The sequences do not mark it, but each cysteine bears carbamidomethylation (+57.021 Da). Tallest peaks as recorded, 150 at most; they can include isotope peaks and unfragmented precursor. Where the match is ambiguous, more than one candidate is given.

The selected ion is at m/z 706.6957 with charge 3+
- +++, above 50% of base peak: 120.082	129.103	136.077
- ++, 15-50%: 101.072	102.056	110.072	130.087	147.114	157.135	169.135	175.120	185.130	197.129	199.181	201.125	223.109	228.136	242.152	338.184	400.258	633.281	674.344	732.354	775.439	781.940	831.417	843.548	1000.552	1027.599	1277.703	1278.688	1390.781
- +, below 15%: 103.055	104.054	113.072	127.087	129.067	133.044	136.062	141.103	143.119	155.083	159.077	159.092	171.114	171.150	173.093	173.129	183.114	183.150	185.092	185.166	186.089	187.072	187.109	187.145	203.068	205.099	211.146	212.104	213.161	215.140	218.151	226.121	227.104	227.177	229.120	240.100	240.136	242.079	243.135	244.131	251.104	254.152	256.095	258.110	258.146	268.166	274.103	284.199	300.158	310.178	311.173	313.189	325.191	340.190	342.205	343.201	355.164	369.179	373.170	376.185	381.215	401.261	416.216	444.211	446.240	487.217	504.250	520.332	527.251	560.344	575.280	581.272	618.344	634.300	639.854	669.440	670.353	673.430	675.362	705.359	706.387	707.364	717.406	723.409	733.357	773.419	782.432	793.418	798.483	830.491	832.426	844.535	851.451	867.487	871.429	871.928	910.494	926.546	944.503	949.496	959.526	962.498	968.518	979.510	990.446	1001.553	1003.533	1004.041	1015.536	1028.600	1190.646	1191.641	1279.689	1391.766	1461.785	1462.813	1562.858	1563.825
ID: SYGDEPLEVLAIVVEQNDK (90%)
Modifications: none
Formula: C93H148N22O34
Mass error: +5.9 ppm
Intensity explained: 23%
Neutral mass: 2117.065 Da
Order taken from the database: S1-Y2, G3-V9, N17-D18
Fragment matches:
y(1) 147.114
y(3) 376.185
y(4) 504.250
y(5) 633.281
y(6) 732.354
y(7) 831.417
y(7) 2+ 416.216
y(8) 944.503
y(9) 1015.536
b(2) 251.104
b(9) 990.446
y(1)-H2O 129.103
y(1)-NH3 130.087
y(2)-H2O 244.131
y(4)-NH3 487.217
y(12)-NH3 2+ 670.353
y(14)-NH3 2+ 775.439
a(2) 223.109
imm Q 101.072
imm E 102.056
imm Y 136.077
y(6) isotope 733.357
y(7) isotope 832.426
Likely also present: IADSGLTALSYTQELRPGVK (3+), giving b(2) 185.130, b(3) 300.158, y(4) 400.258, b(5) 444.211, y(6) 669.440, y(7) 798.483, y(8) 926.546, y(9) 1027.599, y(12) 1390.781, y(14) 1562.858

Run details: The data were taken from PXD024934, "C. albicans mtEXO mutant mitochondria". Species of origin: Candida albicans. Sample conditions: material: isolated mitochondria; extract: FASP trypsin digest. Digest: trypsin. Note that the data were acquired on LTQ Orbitrap Elite with HCD fragmentation.